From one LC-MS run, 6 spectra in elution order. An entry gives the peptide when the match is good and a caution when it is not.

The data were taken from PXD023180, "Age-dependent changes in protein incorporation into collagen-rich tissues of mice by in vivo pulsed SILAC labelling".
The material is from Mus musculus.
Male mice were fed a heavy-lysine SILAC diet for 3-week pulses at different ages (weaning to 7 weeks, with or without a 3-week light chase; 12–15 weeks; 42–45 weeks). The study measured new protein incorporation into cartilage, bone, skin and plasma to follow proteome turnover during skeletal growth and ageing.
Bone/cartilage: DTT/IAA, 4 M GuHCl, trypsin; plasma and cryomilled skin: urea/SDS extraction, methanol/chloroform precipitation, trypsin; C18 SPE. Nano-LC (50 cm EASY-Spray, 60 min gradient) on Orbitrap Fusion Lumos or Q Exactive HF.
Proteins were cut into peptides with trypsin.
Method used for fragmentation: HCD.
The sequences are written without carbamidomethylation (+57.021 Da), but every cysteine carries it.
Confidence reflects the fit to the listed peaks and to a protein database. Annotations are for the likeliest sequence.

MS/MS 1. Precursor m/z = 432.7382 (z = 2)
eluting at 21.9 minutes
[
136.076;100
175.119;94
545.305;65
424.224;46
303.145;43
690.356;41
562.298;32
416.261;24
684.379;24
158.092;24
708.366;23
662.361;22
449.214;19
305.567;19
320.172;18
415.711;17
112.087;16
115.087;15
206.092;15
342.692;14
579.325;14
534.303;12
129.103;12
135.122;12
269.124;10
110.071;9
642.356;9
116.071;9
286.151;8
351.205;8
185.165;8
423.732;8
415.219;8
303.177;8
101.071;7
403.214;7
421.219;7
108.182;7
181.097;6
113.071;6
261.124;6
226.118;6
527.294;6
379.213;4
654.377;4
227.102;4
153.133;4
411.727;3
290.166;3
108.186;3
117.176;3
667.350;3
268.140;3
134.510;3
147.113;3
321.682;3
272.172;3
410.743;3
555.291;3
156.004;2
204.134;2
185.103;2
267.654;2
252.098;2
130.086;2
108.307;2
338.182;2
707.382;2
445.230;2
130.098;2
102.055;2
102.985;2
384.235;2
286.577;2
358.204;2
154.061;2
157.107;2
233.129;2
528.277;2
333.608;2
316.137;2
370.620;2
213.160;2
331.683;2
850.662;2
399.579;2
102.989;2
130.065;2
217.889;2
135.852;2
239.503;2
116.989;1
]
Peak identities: nothing assigned
Peptide call: no peptide assigned

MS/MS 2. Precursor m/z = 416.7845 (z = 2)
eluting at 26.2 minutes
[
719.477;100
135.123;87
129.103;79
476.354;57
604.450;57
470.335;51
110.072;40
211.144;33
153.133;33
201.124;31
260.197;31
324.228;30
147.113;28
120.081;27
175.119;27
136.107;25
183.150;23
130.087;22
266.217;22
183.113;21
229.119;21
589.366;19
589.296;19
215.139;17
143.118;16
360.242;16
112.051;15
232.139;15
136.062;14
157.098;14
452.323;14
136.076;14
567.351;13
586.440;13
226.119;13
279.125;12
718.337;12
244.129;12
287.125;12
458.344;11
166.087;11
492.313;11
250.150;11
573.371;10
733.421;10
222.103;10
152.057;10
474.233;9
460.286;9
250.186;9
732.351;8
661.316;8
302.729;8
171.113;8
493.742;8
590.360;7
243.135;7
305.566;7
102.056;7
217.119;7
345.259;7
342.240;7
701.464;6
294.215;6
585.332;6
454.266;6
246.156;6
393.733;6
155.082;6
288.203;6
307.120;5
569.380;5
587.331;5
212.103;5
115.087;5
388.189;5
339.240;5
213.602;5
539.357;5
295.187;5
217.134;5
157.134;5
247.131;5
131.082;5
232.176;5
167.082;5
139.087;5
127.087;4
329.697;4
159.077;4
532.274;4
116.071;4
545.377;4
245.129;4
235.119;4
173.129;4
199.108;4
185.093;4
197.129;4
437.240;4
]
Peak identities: nothing assigned
Peptide call: unknown

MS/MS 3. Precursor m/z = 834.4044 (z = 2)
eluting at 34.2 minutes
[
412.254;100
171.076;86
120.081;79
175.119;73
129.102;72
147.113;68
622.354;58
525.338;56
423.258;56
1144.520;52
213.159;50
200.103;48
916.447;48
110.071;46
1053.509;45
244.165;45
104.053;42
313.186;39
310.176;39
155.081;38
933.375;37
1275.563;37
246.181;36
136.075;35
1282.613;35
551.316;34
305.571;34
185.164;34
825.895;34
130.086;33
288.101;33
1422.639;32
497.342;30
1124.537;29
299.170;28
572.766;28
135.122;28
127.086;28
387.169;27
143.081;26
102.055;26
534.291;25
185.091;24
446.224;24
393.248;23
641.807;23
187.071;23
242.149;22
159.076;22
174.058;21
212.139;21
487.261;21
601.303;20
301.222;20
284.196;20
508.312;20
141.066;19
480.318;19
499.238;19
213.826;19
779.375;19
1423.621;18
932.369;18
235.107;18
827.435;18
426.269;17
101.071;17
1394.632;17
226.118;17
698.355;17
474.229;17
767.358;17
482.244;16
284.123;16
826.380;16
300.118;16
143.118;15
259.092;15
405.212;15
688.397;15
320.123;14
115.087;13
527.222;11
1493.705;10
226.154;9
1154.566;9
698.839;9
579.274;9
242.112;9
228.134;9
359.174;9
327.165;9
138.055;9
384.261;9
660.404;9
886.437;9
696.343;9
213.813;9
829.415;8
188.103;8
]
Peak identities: nothing assigned
Peptide call: none found

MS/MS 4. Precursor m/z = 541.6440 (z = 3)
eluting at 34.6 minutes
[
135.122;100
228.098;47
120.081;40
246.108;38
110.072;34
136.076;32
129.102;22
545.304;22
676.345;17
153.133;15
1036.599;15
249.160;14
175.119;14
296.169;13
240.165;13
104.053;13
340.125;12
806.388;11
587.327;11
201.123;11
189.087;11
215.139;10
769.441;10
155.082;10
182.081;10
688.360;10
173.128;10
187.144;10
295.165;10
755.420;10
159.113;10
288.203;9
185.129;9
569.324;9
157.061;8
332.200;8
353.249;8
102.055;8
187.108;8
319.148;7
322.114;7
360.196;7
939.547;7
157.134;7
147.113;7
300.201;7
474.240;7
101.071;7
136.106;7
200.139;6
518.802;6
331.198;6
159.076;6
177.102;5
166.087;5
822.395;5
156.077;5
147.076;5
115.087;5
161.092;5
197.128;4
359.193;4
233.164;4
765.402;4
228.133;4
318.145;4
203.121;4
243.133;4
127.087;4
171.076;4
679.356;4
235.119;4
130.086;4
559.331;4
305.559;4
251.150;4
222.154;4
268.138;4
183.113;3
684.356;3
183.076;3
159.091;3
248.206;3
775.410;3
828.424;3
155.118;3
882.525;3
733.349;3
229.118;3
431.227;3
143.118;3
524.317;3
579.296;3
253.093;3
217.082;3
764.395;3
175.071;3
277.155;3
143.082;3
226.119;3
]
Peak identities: nothing assigned
Peptide call: not identified

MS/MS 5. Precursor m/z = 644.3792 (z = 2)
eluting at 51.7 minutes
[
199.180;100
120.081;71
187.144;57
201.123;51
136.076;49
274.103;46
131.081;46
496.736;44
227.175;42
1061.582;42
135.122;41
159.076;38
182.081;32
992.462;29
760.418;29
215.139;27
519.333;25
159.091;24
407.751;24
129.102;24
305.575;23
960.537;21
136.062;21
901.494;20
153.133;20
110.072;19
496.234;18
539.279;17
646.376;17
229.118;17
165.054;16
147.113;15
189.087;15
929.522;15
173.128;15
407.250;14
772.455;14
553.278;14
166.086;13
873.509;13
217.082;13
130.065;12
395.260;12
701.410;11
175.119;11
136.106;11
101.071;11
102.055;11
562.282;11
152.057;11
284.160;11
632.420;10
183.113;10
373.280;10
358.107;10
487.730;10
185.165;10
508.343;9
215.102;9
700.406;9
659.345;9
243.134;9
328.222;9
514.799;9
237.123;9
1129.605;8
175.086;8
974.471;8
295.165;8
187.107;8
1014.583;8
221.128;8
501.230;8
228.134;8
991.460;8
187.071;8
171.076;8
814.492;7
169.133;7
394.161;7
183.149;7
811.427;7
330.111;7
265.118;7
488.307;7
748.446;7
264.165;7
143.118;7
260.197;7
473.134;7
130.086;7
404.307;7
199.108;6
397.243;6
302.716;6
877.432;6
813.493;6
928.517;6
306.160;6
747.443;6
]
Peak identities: {"a2": 187.144, "y6": 760.418, "b2": 215.139, "y8": 960.537, "y7": 873.509, "y1": 175.119, "b3": 328.222, "b9": 1014.583, "b4-H2O": 397.243}
Peptide call: TLLSLCRVAVR (prob. 45%) / LTISLTQLSPSK (prob. 20%)

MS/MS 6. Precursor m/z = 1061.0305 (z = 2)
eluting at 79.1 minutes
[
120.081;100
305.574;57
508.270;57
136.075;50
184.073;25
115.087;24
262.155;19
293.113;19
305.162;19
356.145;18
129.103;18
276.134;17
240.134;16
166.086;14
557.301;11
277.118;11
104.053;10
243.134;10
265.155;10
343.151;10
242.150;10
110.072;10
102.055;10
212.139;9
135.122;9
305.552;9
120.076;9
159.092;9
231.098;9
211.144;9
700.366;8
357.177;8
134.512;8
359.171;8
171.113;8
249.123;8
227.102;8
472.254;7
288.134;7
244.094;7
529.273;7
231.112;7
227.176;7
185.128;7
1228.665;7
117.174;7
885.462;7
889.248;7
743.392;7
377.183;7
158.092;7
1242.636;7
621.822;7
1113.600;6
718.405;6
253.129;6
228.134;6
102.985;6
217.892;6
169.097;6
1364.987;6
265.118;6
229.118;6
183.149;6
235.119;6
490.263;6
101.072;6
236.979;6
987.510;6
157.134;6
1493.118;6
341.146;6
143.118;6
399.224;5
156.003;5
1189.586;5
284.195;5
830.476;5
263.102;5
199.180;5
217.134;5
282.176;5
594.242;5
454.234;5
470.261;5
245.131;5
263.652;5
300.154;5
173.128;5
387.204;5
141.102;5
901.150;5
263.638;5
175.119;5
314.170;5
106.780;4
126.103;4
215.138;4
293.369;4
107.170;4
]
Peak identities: nothing assigned
Peptide call: unidentified